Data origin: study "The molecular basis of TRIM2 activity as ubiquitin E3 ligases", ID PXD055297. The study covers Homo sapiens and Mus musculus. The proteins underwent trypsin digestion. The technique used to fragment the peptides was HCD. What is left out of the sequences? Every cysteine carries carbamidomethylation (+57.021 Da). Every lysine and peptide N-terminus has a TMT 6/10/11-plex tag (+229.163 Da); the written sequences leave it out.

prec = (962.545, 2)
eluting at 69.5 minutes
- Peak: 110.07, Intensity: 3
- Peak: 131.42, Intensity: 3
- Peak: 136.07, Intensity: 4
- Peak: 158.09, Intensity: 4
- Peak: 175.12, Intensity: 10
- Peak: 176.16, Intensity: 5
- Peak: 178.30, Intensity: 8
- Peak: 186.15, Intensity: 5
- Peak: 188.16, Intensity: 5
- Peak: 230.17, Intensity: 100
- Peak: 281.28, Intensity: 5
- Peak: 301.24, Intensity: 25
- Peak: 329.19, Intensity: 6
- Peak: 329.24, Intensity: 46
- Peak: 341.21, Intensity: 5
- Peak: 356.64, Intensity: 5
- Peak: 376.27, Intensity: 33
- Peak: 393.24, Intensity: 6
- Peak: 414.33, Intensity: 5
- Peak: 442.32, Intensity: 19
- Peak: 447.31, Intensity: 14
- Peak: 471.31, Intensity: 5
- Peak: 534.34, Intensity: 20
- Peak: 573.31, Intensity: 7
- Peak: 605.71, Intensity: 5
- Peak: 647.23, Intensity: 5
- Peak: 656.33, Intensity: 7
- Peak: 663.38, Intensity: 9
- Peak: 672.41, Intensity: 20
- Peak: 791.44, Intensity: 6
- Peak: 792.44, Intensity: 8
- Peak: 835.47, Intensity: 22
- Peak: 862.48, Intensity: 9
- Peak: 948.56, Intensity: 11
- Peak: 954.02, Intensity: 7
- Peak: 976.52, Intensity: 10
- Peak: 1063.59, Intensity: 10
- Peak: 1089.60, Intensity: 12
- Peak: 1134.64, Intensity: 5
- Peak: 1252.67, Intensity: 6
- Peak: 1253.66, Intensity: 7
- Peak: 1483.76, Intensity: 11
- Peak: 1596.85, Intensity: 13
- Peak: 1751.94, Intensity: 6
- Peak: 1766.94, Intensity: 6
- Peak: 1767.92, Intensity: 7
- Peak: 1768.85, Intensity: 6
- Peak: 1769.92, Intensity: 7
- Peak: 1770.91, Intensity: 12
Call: VITEYLNAQESAK
P(correct): 0.99
Explained intensity: 66%
Cleavages seen: 11 of 12
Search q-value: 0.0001
Observed mass: 1923.075 Da
Ions assigned:
- Peak: 110.07, Intensity: 3 "unknown"
- Peak: 131.42, Intensity: 3 "unknown"
- Peak: 136.07, Intensity: 4 "imm Y"
- Peak: 158.09, Intensity: 4 "unknown"
- Peak: 175.12, Intensity: 10 "unknown"
- Peak: 176.16, Intensity: 5 "unknown"
- Peak: 178.30, Intensity: 8 "unknown"
- Peak: 186.15, Intensity: 5 "unknown"
- Peak: 188.16, Intensity: 5 "unknown"
- Peak: 230.17, Intensity: 100 "tag ion"
- Peak: 281.28, Intensity: 5 "unknown"
- Peak: 301.24, Intensity: 25 "a1"
- Peak: 329.19, Intensity: 6 "unknown"
- Peak: 329.24, Intensity: 46 "b1"
- Peak: 341.21, Intensity: 5 "unknown"
- Peak: 356.64, Intensity: 5 "unknown"
- Peak: 376.27, Intensity: 33 "y1"
- Peak: 393.24, Intensity: 6 "unknown"
- Peak: 414.33, Intensity: 5 "a2"
- Peak: 442.32, Intensity: 19 "b2"
- Peak: 447.31, Intensity: 14 "y2"
- Peak: 471.31, Intensity: 5 "unknown"
- Peak: 534.34, Intensity: 20 "y3"
- Peak: 573.31, Intensity: 7 "unknown"
- Peak: 605.71, Intensity: 5 "unknown"
- Peak: 647.23, Intensity: 5 "unknown"
- Peak: 656.33, Intensity: 7 "unknown"
- Peak: 663.38, Intensity: 9 "y4"
- Peak: 672.41, Intensity: 20 "b4"
- Peak: 791.44, Intensity: 6 "y5"
- Peak: 792.44, Intensity: 8 "unknown"
- Peak: 835.47, Intensity: 22 "b5"
- Peak: 862.48, Intensity: 9 "y6"
- Peak: 948.56, Intensity: 11 "b6"
- Peak: 954.02, Intensity: 7 "prec-NH3++"
- Peak: 976.52, Intensity: 10 "y7"
- Peak: 1063.59, Intensity: 10 "unknown"
- Peak: 1089.60, Intensity: 12 "y8"
- Peak: 1134.64, Intensity: 5 "unknown"
- Peak: 1252.67, Intensity: 6 "y9"
- Peak: 1253.66, Intensity: 7 "unknown"
- Peak: 1483.76, Intensity: 11 "unknown"
- Peak: 1596.85, Intensity: 13 "unknown"
- Peak: 1751.94, Intensity: 6 "unknown"
- Peak: 1766.94, Intensity: 6 "unknown"
- Peak: 1767.92, Intensity: 7 "unknown"
- Peak: 1768.85, Intensity: 6 "unknown"
- Peak: 1769.92, Intensity: 7 "unknown"
- Peak: 1770.91, Intensity: 12 "unknown"